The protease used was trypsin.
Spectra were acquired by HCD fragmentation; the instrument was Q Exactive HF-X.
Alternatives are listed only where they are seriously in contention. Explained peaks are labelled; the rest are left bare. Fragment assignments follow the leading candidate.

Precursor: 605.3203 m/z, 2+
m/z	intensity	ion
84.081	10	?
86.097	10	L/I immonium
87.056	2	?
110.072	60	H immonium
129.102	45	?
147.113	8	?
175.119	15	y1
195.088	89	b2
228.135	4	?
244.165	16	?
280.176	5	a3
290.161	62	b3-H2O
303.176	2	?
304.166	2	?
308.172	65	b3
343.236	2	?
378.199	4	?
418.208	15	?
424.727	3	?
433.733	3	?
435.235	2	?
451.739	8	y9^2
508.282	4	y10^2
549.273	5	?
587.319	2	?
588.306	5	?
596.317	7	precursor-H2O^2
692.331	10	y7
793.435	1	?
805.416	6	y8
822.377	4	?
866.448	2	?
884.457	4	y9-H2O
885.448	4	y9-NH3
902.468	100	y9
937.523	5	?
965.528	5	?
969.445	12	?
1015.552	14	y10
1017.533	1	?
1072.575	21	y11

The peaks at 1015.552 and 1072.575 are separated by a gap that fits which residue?
Delta = 57.023; match: glycine (G) (residue mass 57.021).

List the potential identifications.
HGLPLGTQSSGR (99%)

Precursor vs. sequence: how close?
That is an error of -0.1 ppm, since the calculated m/z is 605.3204.

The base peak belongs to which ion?
For m/z 902.468, the assignment is y9: the last 9 residues (PLGTQSSGR), charge 1+.

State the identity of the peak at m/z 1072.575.
The peak at m/z 1072.575 is y11: the last 11 residues (GLPLGTQSSGR), charge 1+.

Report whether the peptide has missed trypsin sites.
It has none.